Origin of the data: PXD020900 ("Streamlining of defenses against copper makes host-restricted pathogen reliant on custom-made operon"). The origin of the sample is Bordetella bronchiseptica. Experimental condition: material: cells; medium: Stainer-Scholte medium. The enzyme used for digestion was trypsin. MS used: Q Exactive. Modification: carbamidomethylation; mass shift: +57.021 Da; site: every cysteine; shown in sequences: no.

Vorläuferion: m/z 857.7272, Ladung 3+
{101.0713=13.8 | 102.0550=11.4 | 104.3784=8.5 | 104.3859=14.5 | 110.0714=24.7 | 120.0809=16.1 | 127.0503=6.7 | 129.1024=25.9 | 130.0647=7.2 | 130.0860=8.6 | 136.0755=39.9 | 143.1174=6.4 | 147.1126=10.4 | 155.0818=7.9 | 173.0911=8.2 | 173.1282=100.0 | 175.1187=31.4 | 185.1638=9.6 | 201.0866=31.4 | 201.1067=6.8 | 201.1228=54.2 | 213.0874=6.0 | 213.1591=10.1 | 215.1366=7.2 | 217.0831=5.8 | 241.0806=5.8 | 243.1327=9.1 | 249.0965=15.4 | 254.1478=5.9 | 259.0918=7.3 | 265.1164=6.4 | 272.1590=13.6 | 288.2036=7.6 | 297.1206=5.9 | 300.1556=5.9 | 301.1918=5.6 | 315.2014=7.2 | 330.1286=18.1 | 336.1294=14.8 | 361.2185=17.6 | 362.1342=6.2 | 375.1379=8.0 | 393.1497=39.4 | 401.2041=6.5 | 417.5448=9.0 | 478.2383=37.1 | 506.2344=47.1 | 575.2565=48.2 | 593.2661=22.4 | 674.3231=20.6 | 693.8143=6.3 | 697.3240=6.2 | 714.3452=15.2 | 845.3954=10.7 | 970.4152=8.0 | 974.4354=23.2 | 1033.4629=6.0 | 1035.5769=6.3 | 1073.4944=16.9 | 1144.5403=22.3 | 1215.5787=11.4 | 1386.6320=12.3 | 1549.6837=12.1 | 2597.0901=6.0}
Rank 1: TVAEEYSLEYGNAAVEMHTDSVR - 99%
Mods: none
Elemental formula: C109H167N29O41S
Theoretical neutral mass: 2570.1595 Da
Precursor mass error: +0.1 ppm
Explained intensity: 53%
Neutral mass: 2570.160 Da
Order not shown by the fragments: T1-V2, E5-E9, G11-N12, H18-D20, S21-V22
Ions assigned: y1 175.12 | y3 361.22 | y6 714.35 | y7 845.40 | y8 974.44 | y9 1073.49 | y10 1144.54 | y11 1215.58 | y13 1386.63 | y13 2+ 693.81 | y14 1549.68 | b2 201.12 | b3 272.16 | b4 401.20 | y6-NH3 697.32 | b3-H2O 254.15 | a2 173.13 | AE-CO internal 173.09 | AE internal 201.09 | LE-CO internal 215.14 | TD internal 217.08 | EE-H2O internal 241.08 | LE internal 243.13 | EE internal 259.09 | VAE internal 300.16 | AEE internal 330.13 | Imm-E 102.06 | Imm-H 110.07 | Imm-Y 136.08